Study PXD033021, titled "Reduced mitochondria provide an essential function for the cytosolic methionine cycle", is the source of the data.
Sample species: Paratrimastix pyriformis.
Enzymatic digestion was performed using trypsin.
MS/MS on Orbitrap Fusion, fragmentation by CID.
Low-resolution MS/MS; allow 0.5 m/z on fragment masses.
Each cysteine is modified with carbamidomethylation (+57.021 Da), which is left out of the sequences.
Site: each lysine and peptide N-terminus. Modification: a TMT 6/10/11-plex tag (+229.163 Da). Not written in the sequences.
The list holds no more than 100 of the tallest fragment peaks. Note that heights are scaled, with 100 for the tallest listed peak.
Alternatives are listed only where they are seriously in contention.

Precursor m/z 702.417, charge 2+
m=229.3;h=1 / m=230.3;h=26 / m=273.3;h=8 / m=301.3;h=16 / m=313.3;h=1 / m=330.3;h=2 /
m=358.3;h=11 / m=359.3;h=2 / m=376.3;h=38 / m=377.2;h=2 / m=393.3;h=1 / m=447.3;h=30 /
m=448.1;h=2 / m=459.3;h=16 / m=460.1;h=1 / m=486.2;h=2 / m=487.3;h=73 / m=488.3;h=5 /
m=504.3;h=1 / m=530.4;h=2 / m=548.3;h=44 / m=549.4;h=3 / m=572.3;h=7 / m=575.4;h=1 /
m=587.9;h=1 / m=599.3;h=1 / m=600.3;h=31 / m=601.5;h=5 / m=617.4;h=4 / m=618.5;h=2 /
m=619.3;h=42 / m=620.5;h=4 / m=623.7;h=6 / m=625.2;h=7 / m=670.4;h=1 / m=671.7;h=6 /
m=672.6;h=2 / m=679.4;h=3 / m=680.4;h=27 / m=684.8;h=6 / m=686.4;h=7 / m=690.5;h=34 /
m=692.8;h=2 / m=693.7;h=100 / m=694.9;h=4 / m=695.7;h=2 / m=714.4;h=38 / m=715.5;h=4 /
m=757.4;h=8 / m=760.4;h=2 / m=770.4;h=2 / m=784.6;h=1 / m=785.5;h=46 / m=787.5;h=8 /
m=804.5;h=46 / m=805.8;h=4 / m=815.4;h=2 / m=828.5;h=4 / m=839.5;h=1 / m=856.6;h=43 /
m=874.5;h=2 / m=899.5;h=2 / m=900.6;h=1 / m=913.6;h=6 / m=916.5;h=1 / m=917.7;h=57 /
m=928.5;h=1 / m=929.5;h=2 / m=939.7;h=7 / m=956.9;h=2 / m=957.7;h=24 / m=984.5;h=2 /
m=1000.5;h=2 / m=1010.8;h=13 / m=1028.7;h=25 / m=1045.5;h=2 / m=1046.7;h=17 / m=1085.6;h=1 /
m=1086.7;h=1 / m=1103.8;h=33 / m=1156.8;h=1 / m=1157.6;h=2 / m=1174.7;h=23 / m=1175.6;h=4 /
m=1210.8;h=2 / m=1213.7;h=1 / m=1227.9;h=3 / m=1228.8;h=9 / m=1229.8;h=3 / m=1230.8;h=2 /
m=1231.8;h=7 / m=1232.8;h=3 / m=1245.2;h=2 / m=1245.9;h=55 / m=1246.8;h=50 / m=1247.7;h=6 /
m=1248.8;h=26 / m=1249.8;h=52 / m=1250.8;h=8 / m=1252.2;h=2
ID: AGELNAATAK (very strong, 99%)
Molecular formula: C55[13C]8H108N14[15N]2O19
Intensity explained: 67%
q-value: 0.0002
Protein: Synaptobrevin (PAPYR_9083, A0ABQ8U978)
Position in protein: 131-140
Taxon: Paratrimastix pyriformis
Measured neutral mass: 1402.819 Da
Order not fixed by the main ion series: none
Assignments: 273.3 -> a1+; 301.3 -> b1+; 358.3 -> b2+; 376.3 -> y1+; 377.2 -> y1+ M+1; 447.3 -> y2+; 448.1 -> y2+ M+1; 459.3 -> a3+; 487.3 -> b3+; 488.3 -> b3+ M+1; 548.3 -> y3+; 549.4 -> y3+ M+1; 572.3 -> a4+; 600.3 -> b4+; 619.3 -> y4+; 620.5 -> y4+ M+1; 686.4 -> a5+; 690.5 -> y5+; 693.7 -> precursor-H2O++; 714.4 -> b5+; 715.5 -> b5+ M+1; 757.4 -> a6+; 785.5 -> b6+; 787.5 -> y6-NH3+; 804.5 -> y6+; 828.5 -> a7+; 856.6 -> b7+; 917.7 -> y7+; 929.5 -> a8+; 939.7 -> b8-H2O+; 957.7 -> b8+; 1010.8 -> b9-H2O+; 1028.7 -> b9+ or y8-H2O+; 1046.7 -> y8+; 1103.8 -> y9+